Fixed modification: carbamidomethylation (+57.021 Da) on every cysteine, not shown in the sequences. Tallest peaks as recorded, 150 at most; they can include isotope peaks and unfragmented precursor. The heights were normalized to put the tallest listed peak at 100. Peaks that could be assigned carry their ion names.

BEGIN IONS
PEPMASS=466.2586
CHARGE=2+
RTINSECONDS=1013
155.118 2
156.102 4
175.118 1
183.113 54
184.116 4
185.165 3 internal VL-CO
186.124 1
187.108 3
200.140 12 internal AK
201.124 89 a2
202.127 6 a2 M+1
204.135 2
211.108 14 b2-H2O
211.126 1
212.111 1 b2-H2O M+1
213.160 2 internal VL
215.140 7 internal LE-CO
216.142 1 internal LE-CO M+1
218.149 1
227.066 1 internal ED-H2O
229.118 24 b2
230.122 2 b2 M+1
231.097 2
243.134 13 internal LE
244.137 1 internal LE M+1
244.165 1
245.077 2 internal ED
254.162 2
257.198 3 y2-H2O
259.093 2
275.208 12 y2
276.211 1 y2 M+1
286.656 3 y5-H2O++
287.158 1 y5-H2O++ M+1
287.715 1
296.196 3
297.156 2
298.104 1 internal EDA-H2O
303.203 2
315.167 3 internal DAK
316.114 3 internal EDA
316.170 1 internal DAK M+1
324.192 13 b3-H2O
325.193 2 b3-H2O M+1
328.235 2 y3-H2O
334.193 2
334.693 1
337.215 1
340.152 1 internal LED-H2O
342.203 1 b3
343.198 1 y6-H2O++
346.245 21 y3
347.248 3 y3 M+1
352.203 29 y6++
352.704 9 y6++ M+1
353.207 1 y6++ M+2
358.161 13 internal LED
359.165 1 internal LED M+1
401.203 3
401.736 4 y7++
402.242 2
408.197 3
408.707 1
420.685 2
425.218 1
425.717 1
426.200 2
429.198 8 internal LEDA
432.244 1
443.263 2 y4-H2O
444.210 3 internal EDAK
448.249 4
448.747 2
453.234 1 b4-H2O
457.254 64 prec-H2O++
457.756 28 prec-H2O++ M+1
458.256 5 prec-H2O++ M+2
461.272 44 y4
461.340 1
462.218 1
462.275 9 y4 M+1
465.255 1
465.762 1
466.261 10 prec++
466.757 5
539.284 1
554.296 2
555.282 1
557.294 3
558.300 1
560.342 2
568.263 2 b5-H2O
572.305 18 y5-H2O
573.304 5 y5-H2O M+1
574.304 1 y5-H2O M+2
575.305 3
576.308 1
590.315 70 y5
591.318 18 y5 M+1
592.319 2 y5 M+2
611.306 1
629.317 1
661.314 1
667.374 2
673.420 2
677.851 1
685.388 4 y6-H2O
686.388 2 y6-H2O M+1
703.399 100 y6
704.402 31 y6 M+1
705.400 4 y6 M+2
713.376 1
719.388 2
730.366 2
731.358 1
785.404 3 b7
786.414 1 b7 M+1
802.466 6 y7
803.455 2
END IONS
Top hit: EVLEDAKK, probability 0.99
Modified residues: none
Calculated monoisotopic mass: 930.5022 Da
Precursor mass error: +0.5 ppm
Bond coverage: 7 of 7
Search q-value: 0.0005
From protein: ATP synthase subunit b (atpF, O67525)
Location: 67-74
Neutral mass: 930.503 Da
Order not fixed by the main ion series: none

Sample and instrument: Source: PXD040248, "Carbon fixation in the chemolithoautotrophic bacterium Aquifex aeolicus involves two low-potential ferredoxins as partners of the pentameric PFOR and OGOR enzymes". Organism: Aquifex aeolicus. Experimental condition: strain: VF5; material: cells; medium: SME mineral medium with thiosulfate under H2/CO2; time: late exponential phase; extract: total protein extract (5% SDS), S-Trap digestion. Proteolytic enzyme: trypsin. For these measurements the instrument was Q Exactive and fragmentation was done by HCD.